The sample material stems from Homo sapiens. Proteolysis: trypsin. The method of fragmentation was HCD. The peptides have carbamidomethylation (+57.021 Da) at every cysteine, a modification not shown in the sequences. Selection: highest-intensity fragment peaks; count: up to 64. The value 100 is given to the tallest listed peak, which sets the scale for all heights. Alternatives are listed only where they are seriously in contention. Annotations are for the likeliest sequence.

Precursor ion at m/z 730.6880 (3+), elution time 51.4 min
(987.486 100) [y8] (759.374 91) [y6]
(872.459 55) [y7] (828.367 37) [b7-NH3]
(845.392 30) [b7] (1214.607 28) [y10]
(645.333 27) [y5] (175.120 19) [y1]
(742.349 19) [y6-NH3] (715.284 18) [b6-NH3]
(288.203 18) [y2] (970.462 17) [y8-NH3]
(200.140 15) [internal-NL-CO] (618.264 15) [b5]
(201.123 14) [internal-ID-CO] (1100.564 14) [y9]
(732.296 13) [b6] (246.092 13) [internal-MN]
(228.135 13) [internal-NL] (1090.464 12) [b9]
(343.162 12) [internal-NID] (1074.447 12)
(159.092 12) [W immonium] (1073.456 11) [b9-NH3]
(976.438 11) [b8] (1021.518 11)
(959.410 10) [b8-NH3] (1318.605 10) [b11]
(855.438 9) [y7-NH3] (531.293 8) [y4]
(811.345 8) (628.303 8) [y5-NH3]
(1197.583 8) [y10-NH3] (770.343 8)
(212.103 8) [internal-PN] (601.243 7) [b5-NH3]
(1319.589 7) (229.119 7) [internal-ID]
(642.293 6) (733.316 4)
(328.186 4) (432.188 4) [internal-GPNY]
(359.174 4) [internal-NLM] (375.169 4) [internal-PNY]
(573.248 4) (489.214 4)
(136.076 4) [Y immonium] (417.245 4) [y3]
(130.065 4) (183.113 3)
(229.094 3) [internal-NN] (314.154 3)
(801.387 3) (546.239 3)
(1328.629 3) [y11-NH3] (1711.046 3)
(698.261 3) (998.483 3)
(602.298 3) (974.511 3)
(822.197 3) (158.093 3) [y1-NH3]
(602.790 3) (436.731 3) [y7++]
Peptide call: WGPNYNLMNIDINNNELR
Match confidence: 0.99
Modified residues: none
Theoretical neutral mass: 2189.0324 Da
Mass error: +4.5 ppm
Explained intensity: 87%
Bond coverage: 13 of 17
Source protein: Outer kinetochore KNL1 complex subunit KNL1 (KNL1, Q8NG31)
Order not fixed by the main ion series: W1-Y5